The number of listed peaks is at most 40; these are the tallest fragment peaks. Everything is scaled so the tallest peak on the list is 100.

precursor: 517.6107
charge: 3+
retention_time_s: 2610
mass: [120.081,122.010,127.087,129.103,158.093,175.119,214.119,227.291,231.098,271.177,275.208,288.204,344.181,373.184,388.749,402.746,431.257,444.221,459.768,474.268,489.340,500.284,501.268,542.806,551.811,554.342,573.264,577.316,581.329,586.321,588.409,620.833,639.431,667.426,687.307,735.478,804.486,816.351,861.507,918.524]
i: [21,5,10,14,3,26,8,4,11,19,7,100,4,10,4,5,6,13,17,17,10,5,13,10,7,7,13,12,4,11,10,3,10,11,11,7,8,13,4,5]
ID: RTN[Deamidated]AENEFVTIKK (very likely, 95%)
Calculated monoisotopic mass: 1549.8100 Da; Explained intensity: 27%; Bond coverage: 8 of 12; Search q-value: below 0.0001; Protein match: Keratin, type II cytoskeletal 1 (KRT1, P04264); Location: 277-289; Species: Homo sapiens; Stretches of unproven order: R1-N3, T10-I11
Peak identities: 275.208 = y2, 489.340 = y4, 588.409 = y5, 735.478 = y6, 373.184 = b3, 444.221 = b4, 573.264 = b5, 687.307 = b6, 816.351 = b7, 129.103 = y1-H2O, 120.081 = imm F

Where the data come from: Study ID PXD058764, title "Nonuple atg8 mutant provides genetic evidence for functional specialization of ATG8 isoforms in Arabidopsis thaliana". The sample comes from Arabidopsis thaliana. The proteins underwent trypsin digestion. Run on Orbitrap Exploris 480, fragmented with HCD.